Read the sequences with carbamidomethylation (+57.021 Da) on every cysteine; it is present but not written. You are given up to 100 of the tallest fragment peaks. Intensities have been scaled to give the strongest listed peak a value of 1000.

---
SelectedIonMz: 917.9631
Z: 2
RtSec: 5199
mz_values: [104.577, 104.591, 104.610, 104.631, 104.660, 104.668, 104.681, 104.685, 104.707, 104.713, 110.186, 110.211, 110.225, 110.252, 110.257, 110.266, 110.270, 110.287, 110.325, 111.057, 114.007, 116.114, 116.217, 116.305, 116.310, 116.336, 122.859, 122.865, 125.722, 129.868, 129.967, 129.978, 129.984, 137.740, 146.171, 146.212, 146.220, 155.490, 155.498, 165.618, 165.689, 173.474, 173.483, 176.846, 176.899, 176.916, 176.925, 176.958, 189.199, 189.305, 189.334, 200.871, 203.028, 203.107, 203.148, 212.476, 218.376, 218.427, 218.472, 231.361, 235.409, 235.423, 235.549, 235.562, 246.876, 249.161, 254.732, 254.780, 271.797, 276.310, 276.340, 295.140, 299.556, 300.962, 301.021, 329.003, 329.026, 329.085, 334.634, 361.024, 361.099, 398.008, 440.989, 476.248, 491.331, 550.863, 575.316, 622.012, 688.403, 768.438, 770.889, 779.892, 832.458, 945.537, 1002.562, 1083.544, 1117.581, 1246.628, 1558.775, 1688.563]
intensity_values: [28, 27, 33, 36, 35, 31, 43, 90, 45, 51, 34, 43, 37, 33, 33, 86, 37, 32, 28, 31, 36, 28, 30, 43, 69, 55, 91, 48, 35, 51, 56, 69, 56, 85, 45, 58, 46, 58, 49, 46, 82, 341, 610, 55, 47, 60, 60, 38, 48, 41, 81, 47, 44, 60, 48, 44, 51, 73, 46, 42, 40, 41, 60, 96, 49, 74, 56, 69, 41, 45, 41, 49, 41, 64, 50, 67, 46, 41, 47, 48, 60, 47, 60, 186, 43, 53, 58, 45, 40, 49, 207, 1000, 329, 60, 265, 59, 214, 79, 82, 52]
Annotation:
476.248  y4
575.316  y5 +V
688.403  y6 +L
832.458  y8 +GS
945.537  y9 +L
1002.562  y10 +G
1117.581  y11 +D
1246.628  y12 +E
1558.775  y16
779.892  y16 2+
770.889  y16-H2O 2+
249.161  a2
Candidates, best first:
#1 YLPGGTEDGLGSLVTAER [very high, 99%]
PTMs: none
Chemical formula: C79H127N21O29
Explained intensity: 33%
Backbone bonds with an ion: 9 of 17
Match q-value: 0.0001
Protein: Hemolysin-type calcium-binding repeat protein (DVU_1012, Q72DB7)
Location: 1403-1420
Taxon: Nitratidesulfovibrio vulgaris
Neutral mass: 1833.912 Da
Residues the ladder does not order: Y1-L2, P3-T6, G11-S12, T15-R18

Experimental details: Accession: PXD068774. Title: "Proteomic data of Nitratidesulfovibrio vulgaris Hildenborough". Organism(s): Nitratidesulfovibrio vulgaris str. Hildenborough. The enzyme used for digestion was trypsin. The spectra come from Orbitrap Fusion, and fragmentation was by HCD.